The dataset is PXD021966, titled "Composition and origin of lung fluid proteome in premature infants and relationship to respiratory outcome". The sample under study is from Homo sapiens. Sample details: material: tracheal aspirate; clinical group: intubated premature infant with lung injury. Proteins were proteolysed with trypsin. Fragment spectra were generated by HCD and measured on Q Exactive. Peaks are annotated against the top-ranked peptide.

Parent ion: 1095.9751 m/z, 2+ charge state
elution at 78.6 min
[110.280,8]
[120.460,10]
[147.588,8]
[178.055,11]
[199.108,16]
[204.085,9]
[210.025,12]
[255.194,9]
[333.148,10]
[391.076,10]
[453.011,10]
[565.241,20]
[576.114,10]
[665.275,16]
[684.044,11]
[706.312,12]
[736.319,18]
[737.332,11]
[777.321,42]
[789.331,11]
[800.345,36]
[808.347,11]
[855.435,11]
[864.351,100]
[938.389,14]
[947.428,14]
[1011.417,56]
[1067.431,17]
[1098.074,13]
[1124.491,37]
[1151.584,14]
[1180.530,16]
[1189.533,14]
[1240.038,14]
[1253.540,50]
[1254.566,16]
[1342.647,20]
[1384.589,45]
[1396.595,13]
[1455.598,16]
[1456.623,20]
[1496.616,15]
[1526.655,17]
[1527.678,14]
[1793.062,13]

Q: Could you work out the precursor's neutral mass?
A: The neutral mass is 2189.936 Da, from (m/z − 1.00728) × 2.

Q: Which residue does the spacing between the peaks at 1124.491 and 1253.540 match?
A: Peak-to-peak difference 129.049; matches glutamate (E), residue mass 129.043.

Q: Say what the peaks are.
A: 565.241 is y4, 777.321 is y6 +PD, 864.351 is y7 +S, 1011.417 is y8 +F, 1124.491 is y9 +L, 1253.540 is y10 +E, 1384.589 is y11 +M, 1455.598 is y12 +A, 1526.655 is y13 +A, 199.108 is b2 +TP, 665.275 is b6, 736.319 is b7 +A, 938.389 is b9 +AM, 1067.431 is b10 +E, 1180.530 is b11 +L, 789.331 is b8-H2O, 1396.595 is b13-H2O

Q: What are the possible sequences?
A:
1. TPSSYEAAMELFSPDQDM(ox)R: 98%

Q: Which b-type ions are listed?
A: b2, b6, b7, b9, b10 and b11.

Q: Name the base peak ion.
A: m/z: 864.351 | Ion: y7 | Description: the last 7 residues (SPDQDMR), charge 1+

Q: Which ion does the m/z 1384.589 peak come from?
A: m/z 1384.589 is assigned as y11, that is, the last 11 residues (MELFSPDQDMR), charge 1+.

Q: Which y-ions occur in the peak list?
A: y4, y6, y7, y8, y9, y10, y11, y12 and y13.